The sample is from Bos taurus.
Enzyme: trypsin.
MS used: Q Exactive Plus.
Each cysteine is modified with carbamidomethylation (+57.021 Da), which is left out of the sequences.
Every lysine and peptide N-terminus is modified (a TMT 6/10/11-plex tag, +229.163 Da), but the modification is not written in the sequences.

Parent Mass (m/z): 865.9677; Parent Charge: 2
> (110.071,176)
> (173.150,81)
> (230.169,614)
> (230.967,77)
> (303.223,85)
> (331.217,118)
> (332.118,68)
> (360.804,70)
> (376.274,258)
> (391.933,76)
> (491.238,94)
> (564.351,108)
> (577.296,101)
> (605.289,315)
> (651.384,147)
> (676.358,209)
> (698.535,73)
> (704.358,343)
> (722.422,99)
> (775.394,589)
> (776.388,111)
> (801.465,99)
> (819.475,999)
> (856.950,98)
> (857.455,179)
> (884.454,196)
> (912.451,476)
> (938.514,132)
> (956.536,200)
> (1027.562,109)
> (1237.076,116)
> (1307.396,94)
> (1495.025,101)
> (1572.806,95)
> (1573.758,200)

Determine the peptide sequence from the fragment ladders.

A neutral mass of 1729.921 Da follows from the precursor at m/z 865.9677 with charge 2+.

In the y series, reading runs from the C-terminus and begins at water plus a proton (19.018):
y1 376.274: +357.256 = K(+229.16)
y3 564.351: +188.077 = a gap (could be G + M, or S + T, in either order)
y4 651.384: +87.033 = S
y5 722.422: +71.038 = A
y6 819.475: +97.053 = P
y7 956.536: +137.061 = H
y8 1027.562: +71.026 = A
Mass difference, last y ion to MH+: 703.37 = an open gap

The b series goes from the N-terminus, and its starting value is a proton (1.007):
b1 331.217: +330.210 = T with the terminal +229.16
b3 605.289: +274.072 = a gap (could be C(+57.02) + N, in either order)
b4 704.358: +99.069 = V
b5 775.394: +71.036 = A
b6 912.451: +137.057 = H

The steps fix T[274.072]VAHPAS[188.077]K, where a mass stands for residues that they leave open.

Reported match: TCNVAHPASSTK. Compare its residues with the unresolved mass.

C[Carbamidomethyl]N accounts for the 274.072 gap (calc. 274.074).
ST accounts for the 188.077 gap (calc. 188.080).
Its calculated mass is 1729.919 Da, and the precursor gives 1729.921.

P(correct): 0.99
Labelled peaks: 110.071 immonium H; 230.169 whole tag; 303.223 a1; 331.217 b1; 376.274 y1; 564.351 y3; 577.296 a3; 605.289 b3; 651.384 y4; 676.358 a4; 704.358 b4; 722.422 y5; 775.394 b5; 801.465 y6-H2O; 819.475 y6; 856.950 precursor-H2O++; 857.455 precursor-NH3++; 884.454 a6; 912.451 b6; 938.514 y7-H2O; 956.536 y7; 1027.562 y8